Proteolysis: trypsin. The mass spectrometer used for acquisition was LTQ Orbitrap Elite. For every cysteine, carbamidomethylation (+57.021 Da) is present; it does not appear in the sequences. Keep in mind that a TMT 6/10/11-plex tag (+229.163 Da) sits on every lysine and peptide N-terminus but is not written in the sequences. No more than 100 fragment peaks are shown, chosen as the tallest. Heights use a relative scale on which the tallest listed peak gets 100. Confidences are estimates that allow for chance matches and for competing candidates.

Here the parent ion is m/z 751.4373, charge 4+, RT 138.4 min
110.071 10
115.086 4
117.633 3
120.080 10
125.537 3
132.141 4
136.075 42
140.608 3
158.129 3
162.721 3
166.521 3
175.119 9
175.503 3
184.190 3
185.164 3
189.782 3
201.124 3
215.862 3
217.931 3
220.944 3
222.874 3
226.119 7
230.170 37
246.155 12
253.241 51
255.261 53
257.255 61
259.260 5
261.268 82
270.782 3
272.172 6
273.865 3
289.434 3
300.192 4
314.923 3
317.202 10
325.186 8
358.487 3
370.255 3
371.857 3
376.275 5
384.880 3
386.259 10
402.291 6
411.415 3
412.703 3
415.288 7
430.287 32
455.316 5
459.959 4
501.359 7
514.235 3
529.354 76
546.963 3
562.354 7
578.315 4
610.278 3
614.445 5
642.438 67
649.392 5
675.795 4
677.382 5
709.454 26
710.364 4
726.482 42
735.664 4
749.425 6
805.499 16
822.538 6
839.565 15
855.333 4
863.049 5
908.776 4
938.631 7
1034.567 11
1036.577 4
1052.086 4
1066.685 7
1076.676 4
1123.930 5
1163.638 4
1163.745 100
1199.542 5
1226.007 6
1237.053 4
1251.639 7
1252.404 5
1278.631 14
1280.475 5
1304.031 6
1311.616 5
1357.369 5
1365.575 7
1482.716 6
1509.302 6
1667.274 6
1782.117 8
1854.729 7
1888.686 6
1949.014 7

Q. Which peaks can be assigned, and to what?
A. 175.119: y1 +R, 272.172: y2 +P, 726.482: y4 +PK, 839.565: y5 +I, 938.631: y6 +V, 1066.685: y7 +Q, 1163.745: y8 +P, 863.049: y11^2+ +FGK, 317.202: b1 +S, 430.287: b2 +L, 529.354: b3 +V, 642.438: b4 +I, 805.499: b5 +Y, 1034.567: b7 +ND, 1278.631: b9 +ED, 1482.716: b11 +FG, 709.454: y4-NH3, 822.538: y5-NH3, 402.291: a2, 501.359: a3, 614.445: a4, 226.119: int PQ, 325.186: int PQV, 415.288: int GK, 455.316: int KP, 562.354: int FGK, 677.382: int DFGK, 120.080: immonium F, 136.075: immonium Y, 230.170: whole tag

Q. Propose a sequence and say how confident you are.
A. {"SLVIYNDEDFGKPQVIPKPR": "99%"}

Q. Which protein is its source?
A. Translin-associated factor X-interacting protein 1 N-terminal domain-containing protein (MGAL_10B065415, A0A8B6CKC8), residues 84 to 103.

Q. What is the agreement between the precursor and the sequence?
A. Against the calculated m/z of 751.4375, the error is -0.3 ppm.